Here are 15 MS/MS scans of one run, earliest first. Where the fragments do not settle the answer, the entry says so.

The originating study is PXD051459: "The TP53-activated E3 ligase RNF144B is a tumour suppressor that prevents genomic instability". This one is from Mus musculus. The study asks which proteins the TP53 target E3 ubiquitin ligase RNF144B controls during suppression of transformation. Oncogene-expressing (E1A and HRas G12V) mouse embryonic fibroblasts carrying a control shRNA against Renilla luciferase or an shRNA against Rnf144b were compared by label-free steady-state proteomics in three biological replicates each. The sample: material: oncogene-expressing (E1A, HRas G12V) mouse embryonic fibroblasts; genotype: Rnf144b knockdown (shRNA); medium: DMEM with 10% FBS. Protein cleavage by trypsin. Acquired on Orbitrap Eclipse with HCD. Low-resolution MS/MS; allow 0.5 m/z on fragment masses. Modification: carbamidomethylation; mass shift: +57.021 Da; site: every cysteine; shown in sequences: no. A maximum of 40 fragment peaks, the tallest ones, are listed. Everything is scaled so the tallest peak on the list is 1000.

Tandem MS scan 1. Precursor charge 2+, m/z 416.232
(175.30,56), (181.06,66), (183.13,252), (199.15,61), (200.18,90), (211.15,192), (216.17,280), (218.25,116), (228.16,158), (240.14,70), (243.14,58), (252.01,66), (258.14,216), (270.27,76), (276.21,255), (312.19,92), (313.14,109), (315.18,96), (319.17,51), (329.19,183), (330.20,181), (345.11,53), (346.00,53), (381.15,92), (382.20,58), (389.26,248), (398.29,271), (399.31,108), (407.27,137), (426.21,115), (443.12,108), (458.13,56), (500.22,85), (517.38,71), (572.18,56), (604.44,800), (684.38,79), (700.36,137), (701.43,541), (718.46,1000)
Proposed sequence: LNSQIEK
Reliability: strong, 90%
Share of listed intensity explained: 53%
Cleavages seen: 5 of 6
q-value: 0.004
Identified fragments:
  200.18 a2
  211.15 b2-NH3
  228.16 b2
  258.14 y2-H2O
  276.21 y2
  315.18 b3
  389.26 y3
  407.27 precursor-H2O^2
  426.21 b4-NH3
  443.12 b4
  517.38 y4
  604.44 y5
  700.36 y6-H2O
  718.46 y6

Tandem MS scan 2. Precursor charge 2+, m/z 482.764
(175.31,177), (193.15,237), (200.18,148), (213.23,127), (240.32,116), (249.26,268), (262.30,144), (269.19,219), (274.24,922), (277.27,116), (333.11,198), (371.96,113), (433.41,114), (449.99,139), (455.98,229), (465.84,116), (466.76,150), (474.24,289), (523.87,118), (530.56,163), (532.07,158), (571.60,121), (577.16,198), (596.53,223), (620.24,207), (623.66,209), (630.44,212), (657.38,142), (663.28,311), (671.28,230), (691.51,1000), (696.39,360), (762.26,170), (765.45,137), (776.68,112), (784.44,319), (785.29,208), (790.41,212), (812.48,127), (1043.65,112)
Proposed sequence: YLREEVR
Reliability: very weak, 35%
Other candidates: none of these [moderate, 65%]
Identified fragments:
  175.31 y1
  249.26 a2
  274.24 y2
  277.27 b2
  433.41 b3
  532.07 y4
  691.51 b5
  784.44 y6-NH3
  785.29 y6-NH3+i
  790.41 b6

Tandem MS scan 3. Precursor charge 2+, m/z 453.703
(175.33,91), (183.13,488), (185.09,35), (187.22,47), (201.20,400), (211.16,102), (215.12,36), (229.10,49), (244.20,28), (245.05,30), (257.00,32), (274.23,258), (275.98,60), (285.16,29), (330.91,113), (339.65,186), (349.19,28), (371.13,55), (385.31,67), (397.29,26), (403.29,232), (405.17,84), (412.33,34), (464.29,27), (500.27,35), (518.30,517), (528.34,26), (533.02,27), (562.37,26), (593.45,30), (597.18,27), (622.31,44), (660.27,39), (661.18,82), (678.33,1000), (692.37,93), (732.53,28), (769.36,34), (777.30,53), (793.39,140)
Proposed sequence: EVCDEVR
Reliability: strong, 95%
Share of listed intensity explained: 67%
Cleavages seen: 6 of 6
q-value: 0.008
Identified fragments:
  175.33 y1
  201.20 a2
  211.16 b2-H2O
  229.10 b2
  274.23 y2
  330.91 y5-H2O^2
  339.65 y5^2
  371.13 b3-H2O
  385.31 y3-H2O
  403.29 y3
  500.27 y4-H2O
  518.30 y4
  660.27 y5-H2O
  678.33 y5
  777.30 y6

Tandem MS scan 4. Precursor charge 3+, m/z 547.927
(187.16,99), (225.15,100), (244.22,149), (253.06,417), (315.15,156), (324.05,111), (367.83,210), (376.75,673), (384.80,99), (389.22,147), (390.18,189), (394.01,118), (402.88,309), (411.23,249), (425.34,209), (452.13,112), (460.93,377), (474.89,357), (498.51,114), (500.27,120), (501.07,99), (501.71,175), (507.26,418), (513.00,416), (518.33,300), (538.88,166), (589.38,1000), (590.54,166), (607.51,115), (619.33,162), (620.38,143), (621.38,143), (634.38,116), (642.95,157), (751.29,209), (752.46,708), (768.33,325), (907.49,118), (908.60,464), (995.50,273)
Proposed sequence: no reliable match

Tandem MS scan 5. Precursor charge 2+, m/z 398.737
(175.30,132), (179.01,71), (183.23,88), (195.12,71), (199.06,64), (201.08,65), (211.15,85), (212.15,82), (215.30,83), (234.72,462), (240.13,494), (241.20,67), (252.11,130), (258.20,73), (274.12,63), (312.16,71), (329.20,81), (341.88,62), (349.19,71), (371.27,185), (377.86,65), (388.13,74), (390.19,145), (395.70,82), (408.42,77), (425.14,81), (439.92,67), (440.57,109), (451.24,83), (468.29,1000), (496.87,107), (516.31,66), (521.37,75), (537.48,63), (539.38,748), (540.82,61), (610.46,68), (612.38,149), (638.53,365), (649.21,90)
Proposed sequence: GTVAPPVR
Reliability: strong, 95%
Share of listed intensity explained: 61%
Cleavages seen: 6 of 7
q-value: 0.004
Identified fragments:
  175.30 y1
  234.72 y4^2
  240.13 b3-H2O
  258.20 b3
  274.12 y2
  329.20 b4
  371.27 y3
  468.29 y4
  521.37 y5-H2O
  539.38 y5
  638.53 y6

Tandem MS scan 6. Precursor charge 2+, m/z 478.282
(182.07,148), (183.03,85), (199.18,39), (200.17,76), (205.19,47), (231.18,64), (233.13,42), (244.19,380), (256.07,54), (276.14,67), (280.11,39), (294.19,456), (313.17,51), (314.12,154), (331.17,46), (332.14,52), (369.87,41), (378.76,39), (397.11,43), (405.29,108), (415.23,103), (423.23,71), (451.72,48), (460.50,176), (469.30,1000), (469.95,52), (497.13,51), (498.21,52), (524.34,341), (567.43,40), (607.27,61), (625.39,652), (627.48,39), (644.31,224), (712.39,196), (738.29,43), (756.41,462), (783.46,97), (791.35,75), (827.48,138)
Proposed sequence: SPKSPKSPK
Reliability: weak, 40%
Other candidates: none of these [weak, 60%]
Identified fragments:
  244.19 y2
  314.12 y3-NH3
  331.17 y3
  405.29 b8^2
  469.30 precursor-H2O^2
  497.13 b5
  607.27 b6-H2O
  625.39 b6
  712.39 b7
  791.35 b8-H2O

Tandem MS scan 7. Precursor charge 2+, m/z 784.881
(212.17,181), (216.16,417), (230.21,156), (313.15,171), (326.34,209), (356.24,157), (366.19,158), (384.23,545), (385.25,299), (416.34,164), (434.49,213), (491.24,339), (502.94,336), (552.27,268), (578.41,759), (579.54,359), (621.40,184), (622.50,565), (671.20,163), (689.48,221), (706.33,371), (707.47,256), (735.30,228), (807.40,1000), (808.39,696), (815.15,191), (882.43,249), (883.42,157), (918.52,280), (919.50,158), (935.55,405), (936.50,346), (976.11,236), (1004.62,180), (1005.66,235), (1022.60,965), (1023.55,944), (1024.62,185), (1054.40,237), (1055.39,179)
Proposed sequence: not identified

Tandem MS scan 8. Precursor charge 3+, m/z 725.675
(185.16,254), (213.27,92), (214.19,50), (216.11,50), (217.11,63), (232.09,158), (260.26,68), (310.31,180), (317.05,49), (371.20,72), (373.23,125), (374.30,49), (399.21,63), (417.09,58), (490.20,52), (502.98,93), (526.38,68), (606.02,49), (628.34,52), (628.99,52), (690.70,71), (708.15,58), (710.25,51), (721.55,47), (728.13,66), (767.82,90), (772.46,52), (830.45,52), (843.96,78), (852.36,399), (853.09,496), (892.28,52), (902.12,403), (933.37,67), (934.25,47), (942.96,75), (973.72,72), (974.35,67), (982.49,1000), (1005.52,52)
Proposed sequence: VICVGLNYADHCQEQNVR
Reliability: strong, 90%
Share of listed intensity explained: 35%
Cleavages seen: 8 of 17
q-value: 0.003
Identified fragments:
  185.16 a2
  213.27 b2
  371.20 y3-NH3
  373.23 b3
  628.34 y5-NH3
  628.99 y10^2
  710.25 y11^2
  767.82 y12^2
  830.45 b14^2
  852.36 y14^2
  902.12 y15^2
  933.37 y7
  934.25 y7+i

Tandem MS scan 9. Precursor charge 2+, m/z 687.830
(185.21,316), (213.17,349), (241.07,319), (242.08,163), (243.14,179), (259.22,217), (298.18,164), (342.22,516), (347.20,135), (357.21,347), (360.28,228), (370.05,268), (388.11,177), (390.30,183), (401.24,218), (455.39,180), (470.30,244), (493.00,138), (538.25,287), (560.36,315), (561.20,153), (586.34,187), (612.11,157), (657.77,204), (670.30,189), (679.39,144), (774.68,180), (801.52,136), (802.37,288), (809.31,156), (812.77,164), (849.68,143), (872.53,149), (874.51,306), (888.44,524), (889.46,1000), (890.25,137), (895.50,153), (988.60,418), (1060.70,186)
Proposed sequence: EDAGEDTALLGAGR
Reliability: weak, 60%
Other candidates: none of these [weak, 40%]
Identified fragments:
  298.18 b3-H2O
  342.22 y4-H2O
  360.28 y4
  455.39 y5-H2O
  493.00 y10-H2O^2
  586.34 y6

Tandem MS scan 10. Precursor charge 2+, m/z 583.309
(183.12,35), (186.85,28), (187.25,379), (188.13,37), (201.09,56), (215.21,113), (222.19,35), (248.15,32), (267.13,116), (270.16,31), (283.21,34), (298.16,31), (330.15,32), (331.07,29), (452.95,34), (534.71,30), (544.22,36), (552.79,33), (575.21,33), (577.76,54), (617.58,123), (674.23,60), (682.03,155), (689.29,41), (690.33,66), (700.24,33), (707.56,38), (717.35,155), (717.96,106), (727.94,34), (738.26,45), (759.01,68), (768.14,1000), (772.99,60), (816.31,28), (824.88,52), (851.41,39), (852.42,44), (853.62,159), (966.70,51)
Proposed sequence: EAIYNDVLTK
Reliability: moderate, 80%
Other candidates: none of these [very weak, 20%]
Identified fragments:
  183.12 b2-H2O
  201.09 b2
  248.15 y2
  852.42 y7

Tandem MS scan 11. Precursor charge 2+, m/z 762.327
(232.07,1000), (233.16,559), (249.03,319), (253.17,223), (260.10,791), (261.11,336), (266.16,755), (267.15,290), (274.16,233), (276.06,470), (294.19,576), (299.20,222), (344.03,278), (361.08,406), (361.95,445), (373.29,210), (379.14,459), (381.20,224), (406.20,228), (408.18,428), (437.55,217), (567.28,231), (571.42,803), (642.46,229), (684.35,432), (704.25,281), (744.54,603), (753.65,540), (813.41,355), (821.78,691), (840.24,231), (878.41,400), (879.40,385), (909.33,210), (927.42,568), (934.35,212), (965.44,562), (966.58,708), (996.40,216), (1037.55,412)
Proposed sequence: SADCYNEIYNFK
Reliability: strong, 90%
Share of listed intensity explained: 29%
Cleavages seen: 7 of 11
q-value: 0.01
Identified fragments:
  274.16 b3
  276.06 y2-H2O
  294.19 y2
  406.20 a4
  408.18 y3
  571.42 y4
  684.35 y5
  753.65 precursor-H2O^2
  813.41 y6
  840.24 b7
  927.42 y7

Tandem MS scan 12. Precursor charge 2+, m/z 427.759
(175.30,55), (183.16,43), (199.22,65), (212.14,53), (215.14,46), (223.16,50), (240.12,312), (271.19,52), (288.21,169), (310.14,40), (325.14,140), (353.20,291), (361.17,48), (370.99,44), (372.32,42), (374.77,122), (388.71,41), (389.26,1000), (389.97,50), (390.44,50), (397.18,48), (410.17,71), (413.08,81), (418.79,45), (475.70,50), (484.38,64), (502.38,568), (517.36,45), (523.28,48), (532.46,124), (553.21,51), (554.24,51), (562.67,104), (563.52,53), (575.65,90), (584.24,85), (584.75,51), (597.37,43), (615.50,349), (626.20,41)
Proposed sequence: (pyro)-QQLLTLR
Reliability: strong, 95%
Share of listed intensity explained: 65%
Cleavages seen: 4 of 6
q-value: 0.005
Identified fragments:
  212.14 a2
  223.16 b2-NH3
  240.12 b2
  271.19 y2-NH3
  288.21 y2
  325.14 a3
  353.20 b3
  389.26 y3
  484.38 y4-H2O
  502.38 y4
  597.37 y5-H2O
  615.50 y5

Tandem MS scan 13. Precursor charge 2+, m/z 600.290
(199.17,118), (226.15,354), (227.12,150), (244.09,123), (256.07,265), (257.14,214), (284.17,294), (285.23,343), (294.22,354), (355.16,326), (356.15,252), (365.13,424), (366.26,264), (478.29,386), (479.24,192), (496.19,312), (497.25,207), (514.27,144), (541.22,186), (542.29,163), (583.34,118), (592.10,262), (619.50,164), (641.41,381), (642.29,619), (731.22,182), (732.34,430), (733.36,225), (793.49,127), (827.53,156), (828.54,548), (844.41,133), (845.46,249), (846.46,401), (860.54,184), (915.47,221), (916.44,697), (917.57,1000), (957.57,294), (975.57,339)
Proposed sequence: ENEWYLAFK
Reliability: very strong, 99%
Share of listed intensity explained: 25%
Cleavages seen: 6 of 8
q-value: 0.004
Identified fragments:
  226.15 b2-H2O
  244.09 b2
  294.22 y2
  355.16 b3-H2O
  365.13 y3
  478.29 y4
  541.22 b4-H2O
  592.10 precursor-NH3^2
  641.41 y5
  827.53 y6

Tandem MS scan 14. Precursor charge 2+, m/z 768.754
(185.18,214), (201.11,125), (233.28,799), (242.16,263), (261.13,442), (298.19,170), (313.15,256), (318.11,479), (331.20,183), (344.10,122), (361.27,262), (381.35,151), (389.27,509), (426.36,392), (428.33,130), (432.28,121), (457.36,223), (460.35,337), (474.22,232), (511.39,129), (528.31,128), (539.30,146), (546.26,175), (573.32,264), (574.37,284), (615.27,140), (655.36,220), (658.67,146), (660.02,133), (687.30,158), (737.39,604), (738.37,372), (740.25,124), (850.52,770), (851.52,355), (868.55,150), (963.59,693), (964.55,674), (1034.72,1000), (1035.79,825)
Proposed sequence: no reliable match

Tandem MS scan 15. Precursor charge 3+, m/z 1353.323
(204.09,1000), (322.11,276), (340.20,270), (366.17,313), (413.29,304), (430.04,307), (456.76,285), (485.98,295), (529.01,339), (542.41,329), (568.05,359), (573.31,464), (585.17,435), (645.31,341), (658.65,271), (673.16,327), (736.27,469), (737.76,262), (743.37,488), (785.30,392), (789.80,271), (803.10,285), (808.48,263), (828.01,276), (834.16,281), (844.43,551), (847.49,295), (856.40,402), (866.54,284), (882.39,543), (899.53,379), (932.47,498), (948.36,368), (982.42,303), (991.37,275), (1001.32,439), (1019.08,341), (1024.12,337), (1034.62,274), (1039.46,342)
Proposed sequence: unassigned